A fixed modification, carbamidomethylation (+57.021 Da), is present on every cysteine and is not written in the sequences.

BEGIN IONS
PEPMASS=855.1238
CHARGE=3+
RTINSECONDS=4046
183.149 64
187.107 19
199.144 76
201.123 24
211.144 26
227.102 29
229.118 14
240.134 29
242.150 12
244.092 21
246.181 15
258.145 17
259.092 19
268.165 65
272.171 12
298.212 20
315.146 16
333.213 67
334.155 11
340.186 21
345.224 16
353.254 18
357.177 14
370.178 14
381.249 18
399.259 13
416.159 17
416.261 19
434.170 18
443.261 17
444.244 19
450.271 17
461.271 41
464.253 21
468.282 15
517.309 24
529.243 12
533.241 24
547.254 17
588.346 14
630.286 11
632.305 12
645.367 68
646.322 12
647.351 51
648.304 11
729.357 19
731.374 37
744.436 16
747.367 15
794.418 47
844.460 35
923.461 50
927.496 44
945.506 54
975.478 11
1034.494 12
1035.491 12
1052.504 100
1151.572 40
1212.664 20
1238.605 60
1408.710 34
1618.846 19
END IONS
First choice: VVVTGM[Oxidation]GAITPIGLSVEEFWQSVK, probability 99%
Mods: oxidation on M6
Elemental formula: C117H187N27O35S
Calculated mass: 2562.3404 Da
Error: +3.6 ppm
Bonds covered: 17 of 23
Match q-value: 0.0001
Source protein: 3-oxoacyl-[acyl-carrier-protein] synthase 2 (fabF, A0AAQ2Z629)
Residues: 5-28
Protein's organism: Roseburia intestinalis
Neutral mass: 2562.350 Da
Fragment assignments: 246.181 [y2], 333.213 [y3], 461.271 [y4], 647.351 [y5], 794.418 [y6], 923.461 [y7], 1052.504 [y8], 1151.572 [y9], 1238.605 [y10], 1408.710 [y12], 1618.846 [y14], 199.144 [b2], 298.212 [b3], 399.259 [b4], 731.374 [b8], 844.460 [b9], 945.506 [b10], 1212.664 [b13], 443.261 [y4-H2O], 444.244 [y4-NH3], 1034.494 [y8-H2O], 381.249 [b4-H2O], 927.496 [b10-H2O], 183.149 [internal PI-CO], 187.107 [internal SV], 201.123 [internal VT], 211.144 [internal PI], 229.118 [internal VE], 240.134 [internal VTG-H2O], 242.150 [internal GAI], 258.145 [internal VTG], 259.092 [internal EE], 268.165 [internal PIG], 315.146 [internal WQ], 334.155 [internal FW], 468.282 [internal PIGLS], 1035.491 [y8-H2O 13C]

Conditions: The sample material stems from Roseburia intestinalis L1-82. Recorded for this sample: strain: L1-82; genome: PRJNA30005; medium: YCFA with 0.5% glucose; time: mid-exponential phase. The peptides result from digestion with trypsin. Spectra were acquired by HCD fragmentation; the instrument was Q Exactive.